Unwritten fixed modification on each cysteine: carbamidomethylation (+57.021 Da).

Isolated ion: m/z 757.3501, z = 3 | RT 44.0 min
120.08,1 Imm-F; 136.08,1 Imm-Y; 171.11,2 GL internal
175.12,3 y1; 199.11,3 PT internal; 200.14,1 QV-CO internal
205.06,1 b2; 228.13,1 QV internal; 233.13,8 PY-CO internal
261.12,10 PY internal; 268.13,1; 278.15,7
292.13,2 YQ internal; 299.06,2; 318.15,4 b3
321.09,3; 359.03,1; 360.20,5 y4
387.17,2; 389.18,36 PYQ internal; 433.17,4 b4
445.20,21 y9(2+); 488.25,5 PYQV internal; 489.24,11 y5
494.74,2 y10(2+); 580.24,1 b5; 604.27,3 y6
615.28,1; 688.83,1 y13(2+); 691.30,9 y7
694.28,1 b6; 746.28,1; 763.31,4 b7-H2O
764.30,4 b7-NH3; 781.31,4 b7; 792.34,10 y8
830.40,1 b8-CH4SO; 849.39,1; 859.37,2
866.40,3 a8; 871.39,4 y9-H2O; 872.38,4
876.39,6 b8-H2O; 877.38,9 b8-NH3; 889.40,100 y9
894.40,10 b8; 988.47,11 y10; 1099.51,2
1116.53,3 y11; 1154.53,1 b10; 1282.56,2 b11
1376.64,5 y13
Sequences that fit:
1) M(+15.99)GLDFNSLPYQVPTSDEGGAR	0.99
Formula: C97H148N26O35S; Precursor mass error: -1.6 ppm; Intensity explained: 92%; Source protein: Calcium-binding and coiled-coil domain-containing protein 2 (CALCOCO2, Q13137); Organism: Homo sapiens; Residues whose order the peaks leave open: M1-G2, P9-Y10, G18-A20

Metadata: The biological source of the sample is Homo sapiens. Precursors were fragmented using HCD.